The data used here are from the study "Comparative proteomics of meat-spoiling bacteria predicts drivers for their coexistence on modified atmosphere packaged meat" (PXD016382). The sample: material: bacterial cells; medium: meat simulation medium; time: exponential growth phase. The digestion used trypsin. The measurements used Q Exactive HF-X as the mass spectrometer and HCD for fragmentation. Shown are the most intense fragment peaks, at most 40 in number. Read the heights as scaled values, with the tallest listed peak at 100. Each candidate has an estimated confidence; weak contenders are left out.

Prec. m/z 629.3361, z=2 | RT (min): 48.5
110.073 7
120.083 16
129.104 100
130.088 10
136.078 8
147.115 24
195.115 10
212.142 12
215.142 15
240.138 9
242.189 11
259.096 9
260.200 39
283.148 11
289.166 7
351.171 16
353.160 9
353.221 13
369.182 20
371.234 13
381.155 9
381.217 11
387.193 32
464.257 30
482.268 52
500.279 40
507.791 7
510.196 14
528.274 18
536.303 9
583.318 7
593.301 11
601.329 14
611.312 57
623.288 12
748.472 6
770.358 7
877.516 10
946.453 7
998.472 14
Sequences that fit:
* ADGHEIFLDLK: near certain, 99%
Monoisotopic mass: 1256.6401 Da; Error: +13.9 ppm; Matched intensity: 42%; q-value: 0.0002; Protein: Orotidine 5'-phosphate decarboxylase (pyrF, A0A2X0SGG8); Protein positions: 50-60; Precursor neutral mass: 1256.658 Da
Peaks accounted for:
110.073	Imm-H
120.083	Imm-F
129.104	y1-H2O
130.088	y1-NH3
147.115	y1
242.189	y2-H2O
260.200	y2
353.160	a4
381.155	b4
507.791	y8++
510.196	b5
536.303	y9++
623.288	b6
748.472	y6
770.358	b7
877.516	y7
998.472	b9